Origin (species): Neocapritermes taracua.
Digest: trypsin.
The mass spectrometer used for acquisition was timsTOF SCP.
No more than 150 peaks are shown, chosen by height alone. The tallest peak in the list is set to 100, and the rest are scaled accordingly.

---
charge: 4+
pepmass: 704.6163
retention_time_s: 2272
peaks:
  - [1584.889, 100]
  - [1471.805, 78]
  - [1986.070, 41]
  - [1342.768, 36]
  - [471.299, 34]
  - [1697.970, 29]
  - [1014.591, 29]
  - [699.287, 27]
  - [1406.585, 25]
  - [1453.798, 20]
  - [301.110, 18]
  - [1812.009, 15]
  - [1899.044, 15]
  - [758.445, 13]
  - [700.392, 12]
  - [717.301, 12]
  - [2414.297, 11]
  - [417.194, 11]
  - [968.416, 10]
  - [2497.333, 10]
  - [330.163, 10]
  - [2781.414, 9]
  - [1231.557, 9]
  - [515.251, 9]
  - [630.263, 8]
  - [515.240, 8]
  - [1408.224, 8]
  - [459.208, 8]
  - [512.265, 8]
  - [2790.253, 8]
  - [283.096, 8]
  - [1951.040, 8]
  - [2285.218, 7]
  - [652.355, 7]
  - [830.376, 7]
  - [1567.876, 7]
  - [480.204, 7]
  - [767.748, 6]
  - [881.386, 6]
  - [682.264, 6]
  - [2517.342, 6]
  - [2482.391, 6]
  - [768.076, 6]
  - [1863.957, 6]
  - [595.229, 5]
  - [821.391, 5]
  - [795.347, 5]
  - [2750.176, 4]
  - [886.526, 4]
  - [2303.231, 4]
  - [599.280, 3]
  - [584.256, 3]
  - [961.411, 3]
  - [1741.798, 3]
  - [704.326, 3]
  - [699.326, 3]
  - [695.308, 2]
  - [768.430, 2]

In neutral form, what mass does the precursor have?
2814.436 Da, i.e. (m/z − 1.00728) × 4.

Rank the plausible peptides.
* NGETLDSISSNLLETNLKQSSLPARK (99%)

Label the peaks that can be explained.
1584.89: y14 | 1471.81: y13 | 1986.07: y18 | 1342.77: y12 | 471.30: y4 | 1697.97: y15 | 1014.59: y9 | 699.29: b7-H2O | 1453.80: y13-H2O | 301.11: b3 | 1812.01: y16 | 1899.04: y17 | 758.45: y7 | 700.39: y19 3+ | 717.30: b7 | 2414.30: y22 | 417.19: internal-TLDS | 2497.33: y23-H2O | 330.16: internal-TLD | 1231.56: b12 | 630.26: b6 | 515.24: b5 | 1408.22: precursor 2+ | 283.10: b3-H2O | 830.38: b8 | 1567.88: y14-NH3 | 767.75: y21 3+ | 768.08: y21 3+ isotope

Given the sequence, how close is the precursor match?
Theoretical m/z 704.6254; mass error -12.9 ppm.